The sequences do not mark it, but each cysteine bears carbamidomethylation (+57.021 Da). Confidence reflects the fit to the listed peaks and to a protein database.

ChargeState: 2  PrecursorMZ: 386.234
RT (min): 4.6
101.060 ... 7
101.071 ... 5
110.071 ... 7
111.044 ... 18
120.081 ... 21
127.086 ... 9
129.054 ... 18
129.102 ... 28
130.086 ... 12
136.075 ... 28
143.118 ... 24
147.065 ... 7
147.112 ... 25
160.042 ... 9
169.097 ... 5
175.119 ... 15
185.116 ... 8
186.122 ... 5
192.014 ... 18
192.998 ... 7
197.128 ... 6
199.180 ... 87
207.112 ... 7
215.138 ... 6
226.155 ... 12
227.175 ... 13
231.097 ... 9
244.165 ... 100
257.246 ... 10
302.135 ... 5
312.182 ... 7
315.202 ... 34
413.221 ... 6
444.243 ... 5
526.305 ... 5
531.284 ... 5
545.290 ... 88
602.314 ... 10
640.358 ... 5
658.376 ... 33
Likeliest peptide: IITEAPK
Assignment confidence: 99%
Mods: none | Monoisotopic mass: 770.4538 Da | Share of listed intensity explained: 65% | Cleavages seen: 6 of 6 | Order not shown by the fragments: none
Fragment ions:
- 129.10: y1-H2O
- 130.09: y1-NH3
- 147.11: y1
- 169.10: int AP
- 197.13: int IT-H2O
- 199.18: a2
- 215.14: int IT
- 226.16: y2-H2O
- 227.18: b2
- 231.10: int TE
- 244.17: y2
- 302.14: int TEA
- 315.20: y3
- 444.24: y4
- 545.29: y5
- 640.36: y6-H2O
- 658.38: y6

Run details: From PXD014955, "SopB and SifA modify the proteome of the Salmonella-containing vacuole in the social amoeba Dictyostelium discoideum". The study's record names Dictyostelium discoideum and Salmonella enterica subsp. enterica serovar Typhimurium str. 14028S. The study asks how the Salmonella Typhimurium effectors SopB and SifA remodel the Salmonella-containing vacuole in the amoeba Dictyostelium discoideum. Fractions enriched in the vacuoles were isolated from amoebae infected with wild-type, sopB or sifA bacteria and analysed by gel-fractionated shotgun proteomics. Peptides were generated by digestion with trypsin. Which instrument and fragmentation? Q Exactive and HCD.